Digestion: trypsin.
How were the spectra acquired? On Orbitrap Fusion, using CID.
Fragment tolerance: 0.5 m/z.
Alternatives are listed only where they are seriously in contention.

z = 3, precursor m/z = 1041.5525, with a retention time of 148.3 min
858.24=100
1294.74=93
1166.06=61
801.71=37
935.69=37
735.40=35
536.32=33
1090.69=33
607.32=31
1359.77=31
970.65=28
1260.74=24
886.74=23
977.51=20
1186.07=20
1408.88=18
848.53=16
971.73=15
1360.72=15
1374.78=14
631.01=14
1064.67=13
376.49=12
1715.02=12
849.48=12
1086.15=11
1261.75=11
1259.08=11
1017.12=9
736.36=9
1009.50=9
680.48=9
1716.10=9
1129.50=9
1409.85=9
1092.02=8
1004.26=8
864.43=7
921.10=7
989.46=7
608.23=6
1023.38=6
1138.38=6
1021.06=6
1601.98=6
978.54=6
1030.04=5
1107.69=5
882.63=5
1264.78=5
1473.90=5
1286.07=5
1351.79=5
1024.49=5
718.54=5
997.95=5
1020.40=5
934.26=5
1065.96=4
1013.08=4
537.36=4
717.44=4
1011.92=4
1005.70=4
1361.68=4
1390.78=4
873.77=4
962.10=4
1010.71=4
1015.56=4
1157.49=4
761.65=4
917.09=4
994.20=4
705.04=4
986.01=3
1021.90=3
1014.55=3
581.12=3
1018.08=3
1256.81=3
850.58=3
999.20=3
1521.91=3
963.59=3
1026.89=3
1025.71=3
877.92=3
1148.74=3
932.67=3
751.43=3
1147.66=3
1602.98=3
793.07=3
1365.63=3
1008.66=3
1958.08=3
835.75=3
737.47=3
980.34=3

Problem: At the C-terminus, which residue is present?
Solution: K = lysine.

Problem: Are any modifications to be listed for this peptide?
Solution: Yes. Modification entry: a TMT 6/10/11-plex tag on the N-terminus, carbamidomethylation on C2, carbamidomethylation on C4, acetylation on K8, carbamidomethylation on C22 and a TMT 6/10/11-plex tag on K23.

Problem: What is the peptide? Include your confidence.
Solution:
1. [TMT6plex]-SC[Carbamidomethyl]NC[Carbamidomethyl]LLLK[Acetyl]VNQIGSVTESLQAC[Carbamidomethyl]K[TMT6plex] (99%)

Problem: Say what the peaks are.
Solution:
y1	376.49
y2	536.32
y2 isotope	537.36
y3	607.32
y3 isotope	608.23
b8 2+	631.01
b9 2+	680.48
y11 2+	705.04
y4-H2O	717.44
y4-NH3	718.54
y4	735.40
y4 isotope	736.36
b4	751.43
y12 2+	761.65
b11 2+	801.71
y5	848.53
b12 2+	858.24
b5	864.43
y14 2+	882.63
b13 2+	886.74
y6	935.69
b15-H2O 2+	970.65
b6	977.51
b6 isotope	978.54
y16 2+	1017.12
b16 2+	1030.04
y7	1064.67
b7	1090.69
b18 2+	1138.38
y8-H2O	1147.66
y8-NH3	1148.74
y8	1166.06
b20 2+	1259.08
b8	1260.74
b8 isotope	1261.75
y9	1264.78
y10	1351.79
b9	1359.77
b9 isotope	1360.72
y11	1408.88
y11 isotope	1409.85
b10	1473.90
y12	1521.91
b11	1601.98
b11 isotope	1602.98
b12	1715.02
b12 isotope	1716.10
b15	1958.08

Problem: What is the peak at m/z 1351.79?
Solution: The annotation at m/z 1351.79 is y10, which stands for the last 10 residues (SVTESLQACK), charge 1+.